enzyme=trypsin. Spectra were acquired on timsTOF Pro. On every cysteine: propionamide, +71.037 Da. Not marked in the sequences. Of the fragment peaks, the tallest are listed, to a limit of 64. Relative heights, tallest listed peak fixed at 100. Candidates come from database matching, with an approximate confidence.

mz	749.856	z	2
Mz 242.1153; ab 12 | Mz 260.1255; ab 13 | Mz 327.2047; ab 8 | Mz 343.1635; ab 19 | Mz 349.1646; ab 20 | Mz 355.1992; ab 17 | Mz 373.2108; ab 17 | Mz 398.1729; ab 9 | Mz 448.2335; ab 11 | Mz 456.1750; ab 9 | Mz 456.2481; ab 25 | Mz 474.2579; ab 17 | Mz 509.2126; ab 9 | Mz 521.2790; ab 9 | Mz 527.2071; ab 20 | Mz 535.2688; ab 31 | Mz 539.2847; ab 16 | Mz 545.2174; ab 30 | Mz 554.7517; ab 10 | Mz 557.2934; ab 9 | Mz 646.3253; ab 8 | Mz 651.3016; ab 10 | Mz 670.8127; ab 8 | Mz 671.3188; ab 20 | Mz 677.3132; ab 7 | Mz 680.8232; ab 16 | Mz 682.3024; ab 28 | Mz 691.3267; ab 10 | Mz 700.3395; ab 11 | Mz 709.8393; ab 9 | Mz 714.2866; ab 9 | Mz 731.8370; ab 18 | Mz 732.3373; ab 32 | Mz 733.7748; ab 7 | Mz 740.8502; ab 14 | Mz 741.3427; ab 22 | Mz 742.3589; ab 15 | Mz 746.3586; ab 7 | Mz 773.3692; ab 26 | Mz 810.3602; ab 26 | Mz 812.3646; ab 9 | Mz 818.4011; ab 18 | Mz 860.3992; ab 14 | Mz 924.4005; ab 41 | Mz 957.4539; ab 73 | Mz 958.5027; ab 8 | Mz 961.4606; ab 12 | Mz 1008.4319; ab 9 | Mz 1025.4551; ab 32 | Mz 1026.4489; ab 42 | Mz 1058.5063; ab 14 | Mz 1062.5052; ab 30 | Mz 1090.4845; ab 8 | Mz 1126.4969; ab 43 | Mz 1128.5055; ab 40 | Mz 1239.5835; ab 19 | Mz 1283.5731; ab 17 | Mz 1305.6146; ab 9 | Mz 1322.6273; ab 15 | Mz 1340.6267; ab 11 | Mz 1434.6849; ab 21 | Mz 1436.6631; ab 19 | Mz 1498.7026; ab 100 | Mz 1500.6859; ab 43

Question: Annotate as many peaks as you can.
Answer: 349.16: y2, 448.23: y3, 535.27: y4, 682.30: y5, 810.36: y6, 924.40: y7, 1025.46: y8, 1126.50: y9, 1239.58: y10, 1340.63: y11, 670.81: y11++, 260.13: b3, 373.21: b4, 474.26: b5, 746.36: y6-CH4SO, 860.40: y7-CH4SO, 1008.43: y8-NH3, 1062.51: y9-CH4SO, 554.75: y9-H2O++, 1322.63: y11-H2O, 242.12: b3-H2O, 355.20: b4-H2O, 456.25: b5-H2O, 557.29: b6-H2O, 740.85: p-H2O++, 741.34: p-NH3++, 1498.70: p

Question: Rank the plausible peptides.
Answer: TGTLTTNQM(ox)SVCR
Match probability: 0.99

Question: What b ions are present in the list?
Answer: b3, b4 and b5.

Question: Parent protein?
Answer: Sarcoplasmic/endoplasmic reticulum calcium ATPase 2 (ATP2A2, P16615), residues 353 to 365; number of other genes with the same peptide: 1.

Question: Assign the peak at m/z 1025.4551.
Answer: The ion y8 accounts for m/z 1025.4551: the last 8 residues (TNQMSVCR), charge 1+.

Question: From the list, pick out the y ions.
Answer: y2, y3, y4, y5, y6, y7, y8, y9, y10 and y11.